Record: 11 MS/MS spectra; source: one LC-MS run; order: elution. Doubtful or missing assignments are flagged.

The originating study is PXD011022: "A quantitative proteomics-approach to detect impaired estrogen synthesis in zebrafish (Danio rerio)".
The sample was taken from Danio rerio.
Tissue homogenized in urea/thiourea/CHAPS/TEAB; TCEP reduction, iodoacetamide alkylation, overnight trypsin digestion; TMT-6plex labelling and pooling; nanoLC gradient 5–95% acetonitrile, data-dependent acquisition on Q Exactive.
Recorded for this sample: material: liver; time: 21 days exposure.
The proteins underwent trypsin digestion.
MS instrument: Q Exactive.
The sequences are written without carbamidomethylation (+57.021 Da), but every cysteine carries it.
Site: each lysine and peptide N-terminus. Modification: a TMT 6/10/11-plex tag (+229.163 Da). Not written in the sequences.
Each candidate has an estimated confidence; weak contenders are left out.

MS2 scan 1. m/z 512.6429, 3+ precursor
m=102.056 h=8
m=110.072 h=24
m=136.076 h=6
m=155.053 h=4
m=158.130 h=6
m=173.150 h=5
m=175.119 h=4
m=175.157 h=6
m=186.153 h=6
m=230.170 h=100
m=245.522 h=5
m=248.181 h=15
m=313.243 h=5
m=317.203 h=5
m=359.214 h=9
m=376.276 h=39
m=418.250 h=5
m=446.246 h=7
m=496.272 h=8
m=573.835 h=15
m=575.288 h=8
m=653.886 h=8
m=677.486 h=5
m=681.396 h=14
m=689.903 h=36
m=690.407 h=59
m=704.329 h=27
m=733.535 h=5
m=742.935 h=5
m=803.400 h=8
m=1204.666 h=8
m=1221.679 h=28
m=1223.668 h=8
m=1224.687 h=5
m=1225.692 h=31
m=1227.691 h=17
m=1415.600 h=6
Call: SEEEVKK
Probability correct: 95%
PTMs: only the fixed ones; Formula: C59[13C]12H121N12[15N]3O21; Calculated mass: 1534.9175 Da; Mass error: -6.9 ppm; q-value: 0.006; Order not fixed by the main ion series: none
Fragment annotation: 376.276 = y1+ +K | 733.535 = y2+ +K | 317.203 = b1+ +S | 446.246 = b2+ +E | 575.288 = b3+ +E | 704.329 = b4+ +E | 803.400 = b5+ +V | 418.250 = a2+ | 102.056 = imm. E | 230.170 = whole tag

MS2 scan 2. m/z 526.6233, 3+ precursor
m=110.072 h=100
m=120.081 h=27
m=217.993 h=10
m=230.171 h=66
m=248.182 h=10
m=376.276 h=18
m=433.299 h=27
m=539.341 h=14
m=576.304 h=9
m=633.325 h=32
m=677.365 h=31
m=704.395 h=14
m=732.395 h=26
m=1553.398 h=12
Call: M[Oxidation]AQRHFEGK
Probability correct: 85%
PTMs: oxidation on M1; Formula: C63[13C]8H114N18[15N]2O18S; Calculated mass: 1576.8550 Da; Mass error: -4.4 ppm; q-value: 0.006; Protein match: Si:ch211-93g23.2 (si:ch211-93g23.2, B7ZD59); Order not fixed by the main ion series: M1-Q3, H5-E7
Fragment annotation: 376.276 = y1+ +K | 433.299 = y2+ +G | 576.304 = b3+ +M[Oxidation]AQ | 732.395 = b4+ +R | 110.072 = imm. H | 120.081 = imm. F | 230.171 = whole tag

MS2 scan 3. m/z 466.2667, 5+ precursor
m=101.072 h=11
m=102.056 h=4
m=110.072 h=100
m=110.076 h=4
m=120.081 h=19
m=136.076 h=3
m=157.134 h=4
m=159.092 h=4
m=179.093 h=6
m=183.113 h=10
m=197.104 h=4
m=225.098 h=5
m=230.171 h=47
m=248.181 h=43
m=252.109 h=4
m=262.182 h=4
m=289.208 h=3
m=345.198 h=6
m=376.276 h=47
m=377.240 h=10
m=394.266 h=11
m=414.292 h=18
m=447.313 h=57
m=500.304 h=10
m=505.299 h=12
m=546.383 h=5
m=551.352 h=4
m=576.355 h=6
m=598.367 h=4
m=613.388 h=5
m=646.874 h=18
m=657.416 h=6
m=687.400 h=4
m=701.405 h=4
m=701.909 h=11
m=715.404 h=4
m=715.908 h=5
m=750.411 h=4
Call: unknown

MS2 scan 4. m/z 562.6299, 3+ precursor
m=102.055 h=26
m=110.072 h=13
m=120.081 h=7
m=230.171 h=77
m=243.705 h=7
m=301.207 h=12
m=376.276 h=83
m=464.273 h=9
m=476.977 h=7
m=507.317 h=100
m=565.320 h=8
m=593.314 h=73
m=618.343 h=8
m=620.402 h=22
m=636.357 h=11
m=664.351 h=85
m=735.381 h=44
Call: unidentified

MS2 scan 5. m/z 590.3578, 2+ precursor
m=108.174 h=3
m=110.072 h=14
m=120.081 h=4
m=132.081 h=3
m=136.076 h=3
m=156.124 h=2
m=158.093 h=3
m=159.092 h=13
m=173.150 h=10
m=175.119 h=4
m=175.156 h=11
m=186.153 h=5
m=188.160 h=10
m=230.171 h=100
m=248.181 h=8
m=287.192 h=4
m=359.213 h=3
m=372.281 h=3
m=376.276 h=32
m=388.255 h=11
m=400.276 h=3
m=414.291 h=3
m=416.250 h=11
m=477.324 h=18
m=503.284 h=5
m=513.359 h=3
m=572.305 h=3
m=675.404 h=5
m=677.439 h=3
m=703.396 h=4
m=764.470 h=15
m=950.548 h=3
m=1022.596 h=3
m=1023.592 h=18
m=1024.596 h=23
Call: none found

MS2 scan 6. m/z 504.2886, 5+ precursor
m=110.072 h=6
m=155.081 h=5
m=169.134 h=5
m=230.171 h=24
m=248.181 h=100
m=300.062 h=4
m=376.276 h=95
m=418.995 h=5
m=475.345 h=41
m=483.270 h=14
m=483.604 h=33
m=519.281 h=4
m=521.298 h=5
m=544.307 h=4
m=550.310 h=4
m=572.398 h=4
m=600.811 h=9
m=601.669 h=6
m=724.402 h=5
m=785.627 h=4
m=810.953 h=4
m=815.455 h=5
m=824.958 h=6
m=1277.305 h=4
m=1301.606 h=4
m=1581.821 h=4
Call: no confident match

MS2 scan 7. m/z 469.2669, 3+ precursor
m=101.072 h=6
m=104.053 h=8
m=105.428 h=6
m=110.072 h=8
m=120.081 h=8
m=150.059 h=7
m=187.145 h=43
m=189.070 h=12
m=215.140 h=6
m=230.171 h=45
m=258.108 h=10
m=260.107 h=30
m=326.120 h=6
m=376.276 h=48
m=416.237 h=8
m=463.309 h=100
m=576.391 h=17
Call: not identified

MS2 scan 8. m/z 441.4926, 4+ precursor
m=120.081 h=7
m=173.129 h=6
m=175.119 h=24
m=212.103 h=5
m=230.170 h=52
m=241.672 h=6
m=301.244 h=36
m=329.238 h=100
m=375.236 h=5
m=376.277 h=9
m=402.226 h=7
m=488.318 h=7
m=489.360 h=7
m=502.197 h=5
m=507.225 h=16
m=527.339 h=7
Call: not identified

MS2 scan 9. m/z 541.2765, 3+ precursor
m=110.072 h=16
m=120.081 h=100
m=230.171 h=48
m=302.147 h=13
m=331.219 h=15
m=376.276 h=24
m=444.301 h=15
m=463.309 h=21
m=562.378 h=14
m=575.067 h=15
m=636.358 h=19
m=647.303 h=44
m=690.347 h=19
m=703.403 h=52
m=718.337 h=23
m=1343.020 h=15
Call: unknown

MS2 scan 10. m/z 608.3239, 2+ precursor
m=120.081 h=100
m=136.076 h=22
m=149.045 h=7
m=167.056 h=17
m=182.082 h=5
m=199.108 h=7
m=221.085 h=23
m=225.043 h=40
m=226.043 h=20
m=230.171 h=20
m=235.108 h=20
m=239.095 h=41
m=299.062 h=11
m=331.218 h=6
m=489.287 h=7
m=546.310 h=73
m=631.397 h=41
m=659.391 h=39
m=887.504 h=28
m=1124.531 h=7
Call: unassigned

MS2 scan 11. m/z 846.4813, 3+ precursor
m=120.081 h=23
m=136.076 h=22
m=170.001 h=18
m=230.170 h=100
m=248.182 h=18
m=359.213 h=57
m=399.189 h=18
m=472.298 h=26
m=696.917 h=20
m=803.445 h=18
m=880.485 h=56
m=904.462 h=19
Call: ELPSFPFVPGKPFEMK
Probability correct: 90%
PTMs: only the fixed ones; Formula: C114[13C]12H192N21[15N]3O28S; Calculated mass: 2536.4372 Da; Mass error: -6.0 ppm; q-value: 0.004; Protein match: Galectin-3b isoform X1 (lgals3b, A0AC58HM56); Order not fixed by the main ion series: P3-F5, P6-K11, P12-K16
Fragment annotation: 880.485 = y5+ | 359.213 = b1+ +E | 472.298 = b2+ +L | 803.445 = b5+ +PSF | 120.081 = imm. F | 230.170 = whole tag